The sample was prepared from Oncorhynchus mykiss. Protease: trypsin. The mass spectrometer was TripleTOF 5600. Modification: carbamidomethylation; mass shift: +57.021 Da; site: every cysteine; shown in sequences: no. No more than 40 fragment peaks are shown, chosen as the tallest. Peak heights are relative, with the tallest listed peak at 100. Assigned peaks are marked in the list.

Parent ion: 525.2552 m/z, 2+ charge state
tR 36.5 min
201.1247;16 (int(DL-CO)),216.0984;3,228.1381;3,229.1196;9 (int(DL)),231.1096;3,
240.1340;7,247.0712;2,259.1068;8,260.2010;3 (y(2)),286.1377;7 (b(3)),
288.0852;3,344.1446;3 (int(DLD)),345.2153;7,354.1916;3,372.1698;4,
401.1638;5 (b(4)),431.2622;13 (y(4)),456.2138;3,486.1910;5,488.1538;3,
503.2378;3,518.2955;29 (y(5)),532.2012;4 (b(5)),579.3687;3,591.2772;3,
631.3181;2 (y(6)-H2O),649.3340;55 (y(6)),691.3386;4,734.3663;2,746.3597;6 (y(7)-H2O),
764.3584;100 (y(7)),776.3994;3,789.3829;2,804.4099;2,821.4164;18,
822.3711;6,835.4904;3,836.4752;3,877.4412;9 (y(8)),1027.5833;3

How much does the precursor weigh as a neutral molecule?
Neutral mass = 2 × (m/z − 1.00728) = 1048.496 Da.

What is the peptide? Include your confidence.
GDLDMSGNLK, 90%

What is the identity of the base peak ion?
Ion y(7) is the peak at m/z 764.3584: the last 7 residues (DMSGNLK), charge 1+.

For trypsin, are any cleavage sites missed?
The peptide contains none.

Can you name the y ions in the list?
y2, y4, y5, y6, y7 and y8.